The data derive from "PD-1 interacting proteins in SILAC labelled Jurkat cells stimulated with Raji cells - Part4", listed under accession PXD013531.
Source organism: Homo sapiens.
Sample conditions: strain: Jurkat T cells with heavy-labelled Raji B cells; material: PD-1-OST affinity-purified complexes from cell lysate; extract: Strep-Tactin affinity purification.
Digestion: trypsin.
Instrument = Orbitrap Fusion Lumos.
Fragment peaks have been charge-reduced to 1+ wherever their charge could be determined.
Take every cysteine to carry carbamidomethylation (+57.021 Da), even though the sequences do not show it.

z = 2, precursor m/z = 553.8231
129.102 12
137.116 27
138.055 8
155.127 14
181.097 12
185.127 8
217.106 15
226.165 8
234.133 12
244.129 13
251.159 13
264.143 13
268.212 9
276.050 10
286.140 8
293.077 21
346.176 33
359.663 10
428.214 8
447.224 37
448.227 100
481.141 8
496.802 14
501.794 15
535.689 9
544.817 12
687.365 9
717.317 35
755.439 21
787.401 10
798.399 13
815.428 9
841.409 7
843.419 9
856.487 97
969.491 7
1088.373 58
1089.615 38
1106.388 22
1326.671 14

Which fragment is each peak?
mz,ion
155.127,y1
226.165,y2
755.439,y7
856.487,y8
496.802,y9 2+
251.159,b2
137.116,y1-H2O
234.133,b2-NH3
544.817,p-H2O 2+

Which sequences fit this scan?
1) NK[Label:13C(6)15N(2)]TESSLLAK[Label:13C(6)15N(2)] (0.99)

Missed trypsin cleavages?
No missed sites.

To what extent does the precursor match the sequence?
With a calculated m/z of 553.8230, the error comes to +0.2 ppm.

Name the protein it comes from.
Dual specificity protein kinase TTK (TTK, P33981), residues 358 to 367.

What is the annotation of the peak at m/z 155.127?
The identity of the m/z 155.127 peak is y1: the last residue (K), charge 1+.